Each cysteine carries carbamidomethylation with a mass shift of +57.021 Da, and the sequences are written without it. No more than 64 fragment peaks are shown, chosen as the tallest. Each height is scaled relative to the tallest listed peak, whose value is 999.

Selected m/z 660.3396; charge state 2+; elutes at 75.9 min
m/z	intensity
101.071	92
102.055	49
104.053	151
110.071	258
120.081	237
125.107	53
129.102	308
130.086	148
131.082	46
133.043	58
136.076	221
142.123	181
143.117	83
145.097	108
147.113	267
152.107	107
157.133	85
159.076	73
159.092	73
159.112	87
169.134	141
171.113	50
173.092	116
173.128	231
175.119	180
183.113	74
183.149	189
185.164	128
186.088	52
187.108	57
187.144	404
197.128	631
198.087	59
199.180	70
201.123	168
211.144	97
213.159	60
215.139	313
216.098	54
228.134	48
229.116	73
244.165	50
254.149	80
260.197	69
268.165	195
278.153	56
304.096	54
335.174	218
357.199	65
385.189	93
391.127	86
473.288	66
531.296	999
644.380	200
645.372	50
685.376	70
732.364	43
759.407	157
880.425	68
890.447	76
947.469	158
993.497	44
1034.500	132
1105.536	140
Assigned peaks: 147.113 y1, 278.153 y2, 335.174 y3, 531.296 y5, 644.380 y6, 759.407 y7, 890.447 y8, 947.469 y9, 1034.500 y10, 1105.536 y11, 215.139 b2, 129.102 y1-18, 130.086 y1-17, 197.128 b2-18, 268.165 b3-18, 187.144 a2, 131.082 internal-AS-28, 145.097 internal-TA-28, 159.076 internal-AS, 173.092 internal-TA, 183.149 internal-IP-28, 198.087 internal-ASG-18, 201.123 internal-DI-28, 211.144 internal-IP, 216.098 internal-ASG, 229.116 internal-DI, 254.149 internal-PVG, 304.096 internal-GMD, 385.189 internal-PVGM, 391.127 internal-SGMD, 104.053 M immonium
Peptide call: LTASGMDIPVGMK
Probability correct: 99%
Observed mass: 1318.665 Da

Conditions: Experimental condition: organism: human gut metagenome; material: feces. The protease here was trypsin. MS instrument: Q Exactive HF.